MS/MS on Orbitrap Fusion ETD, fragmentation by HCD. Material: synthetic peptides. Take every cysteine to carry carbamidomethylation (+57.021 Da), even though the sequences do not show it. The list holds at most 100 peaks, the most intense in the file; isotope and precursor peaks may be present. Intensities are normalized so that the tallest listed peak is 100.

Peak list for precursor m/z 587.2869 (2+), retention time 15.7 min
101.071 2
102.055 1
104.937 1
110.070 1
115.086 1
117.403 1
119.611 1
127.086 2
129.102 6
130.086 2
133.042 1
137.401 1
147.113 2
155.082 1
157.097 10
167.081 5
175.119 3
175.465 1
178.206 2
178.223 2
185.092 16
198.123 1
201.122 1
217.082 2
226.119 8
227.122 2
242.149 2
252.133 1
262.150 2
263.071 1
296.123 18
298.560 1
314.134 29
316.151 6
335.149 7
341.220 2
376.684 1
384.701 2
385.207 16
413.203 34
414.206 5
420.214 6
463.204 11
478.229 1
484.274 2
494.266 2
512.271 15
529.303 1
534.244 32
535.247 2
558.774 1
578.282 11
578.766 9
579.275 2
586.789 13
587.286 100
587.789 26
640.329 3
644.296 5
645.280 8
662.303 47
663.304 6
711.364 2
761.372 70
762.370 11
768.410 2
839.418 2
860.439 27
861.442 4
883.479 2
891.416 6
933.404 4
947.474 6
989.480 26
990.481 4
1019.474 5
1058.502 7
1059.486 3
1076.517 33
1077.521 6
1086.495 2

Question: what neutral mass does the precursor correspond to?
1172.559 Da, which is the difference m/z − 1.00728 multiplied by 2.

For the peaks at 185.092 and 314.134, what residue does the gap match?
With a residue mass of 129.043, glutamate (E) matches the gap of 129.042.

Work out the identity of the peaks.
175.119 [y1 +R], 335.149 [y2 +C], 463.204 [y3 +Q], 534.244 [y4 +A], 662.303 [y5 +Q], 761.372 [y6 +V], 860.439 [y7 +V], 989.480 [y8 +E], 1076.517 [y9 +S], 185.092 [b2 +PS], 314.134 [b3 +E], 413.203 [b4 +V], 512.271 [b5 +V], 640.329 [b6 +Q], 711.364 [b7 +A], 839.418 [b8 +Q], 645.280 [y5-NH3], 1058.502 [y9-H2O], 1059.486 [y9-NH3], 167.081 [b2-H2O], 296.123 [b3-H2O], 157.097 [a2], 385.207 [a4], 484.274 [a5], 578.282 [prec-H2O^2], 587.286 [prec^2], 217.082 [internal SE], 316.151 [internal SEV], 101.071 [imm. Q], 102.055 [imm. E], 133.042 [imm. C(cam)], 414.206 [b4 iso1], 535.247 [y4 iso1], 587.789 [prec^2 iso1], 663.304 [y5 iso1], 762.370 [y6 iso1], 861.442 [y7 iso1], 990.481 [y8 iso1], 1077.521 [y9 iso1]

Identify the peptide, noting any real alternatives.
PSEVVQAQCR
Estimated confidence: 99%
Alternatives: none in contention

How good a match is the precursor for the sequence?
Calculated m/z 587.2877 implies an error of -1.3 ppm.

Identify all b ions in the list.
b2, b3, b4, b5, b6, b7 and b8.